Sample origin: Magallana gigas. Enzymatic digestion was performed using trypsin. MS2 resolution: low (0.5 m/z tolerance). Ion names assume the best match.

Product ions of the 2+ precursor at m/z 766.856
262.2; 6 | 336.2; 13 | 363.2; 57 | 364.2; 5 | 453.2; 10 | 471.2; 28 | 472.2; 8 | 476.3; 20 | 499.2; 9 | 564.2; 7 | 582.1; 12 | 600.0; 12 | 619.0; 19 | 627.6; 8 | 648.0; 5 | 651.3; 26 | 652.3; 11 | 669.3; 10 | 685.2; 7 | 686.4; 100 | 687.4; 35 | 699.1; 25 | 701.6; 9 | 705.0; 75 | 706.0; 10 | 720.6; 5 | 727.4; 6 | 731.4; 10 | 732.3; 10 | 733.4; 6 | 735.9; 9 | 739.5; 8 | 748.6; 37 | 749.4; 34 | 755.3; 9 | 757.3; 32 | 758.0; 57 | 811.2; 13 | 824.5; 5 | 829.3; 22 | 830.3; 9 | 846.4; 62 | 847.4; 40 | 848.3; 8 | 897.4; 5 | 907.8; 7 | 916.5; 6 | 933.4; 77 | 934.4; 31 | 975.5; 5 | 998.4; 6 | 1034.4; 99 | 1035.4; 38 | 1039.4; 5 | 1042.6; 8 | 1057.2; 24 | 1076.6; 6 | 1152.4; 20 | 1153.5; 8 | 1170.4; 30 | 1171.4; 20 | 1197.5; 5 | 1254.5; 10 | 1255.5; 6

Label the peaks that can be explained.
262.2 (y2), 336.2 (b3), 363.2 (y3), 364.2 (y3 13C), 471.2 (a4), 476.3 (y4), 499.2 (b4), 582.1 (b5-H2O), 600.0 (b5), 619.0 (y11-H2O 2+), 669.3 (b6-H2O or y6-NH3), 685.2 (y12 2+), 686.4 (y6), 687.4 (y6 13C), 758.0 (p-H2O 2+), 829.3 (b7-H2O), 830.3 (b7-H2O 13C), 846.4 (y7), 933.4 (y8), 934.4 (y8 13C), 1034.4 (y9), 1035.4 (y9 13C), 1039.4 (b9-H2O), 1057.2 (b9), 1152.4 (b10-H2O), 1153.5 (b10-H2O 13C), 1170.4 (b10), 1171.4 (b10 13C), 1197.5 (y10), 1254.5 (y11), 1255.5 (y11 13C)

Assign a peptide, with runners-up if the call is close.
1. YDGYTSC(cam)PLITSR - 99%

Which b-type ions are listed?
b3, b4, b5, b9 and b10.

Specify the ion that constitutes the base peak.
That's y6 at m/z 686.4, in other words the last 6 residues (PLITSR), charge 1+.

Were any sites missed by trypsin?
No, none.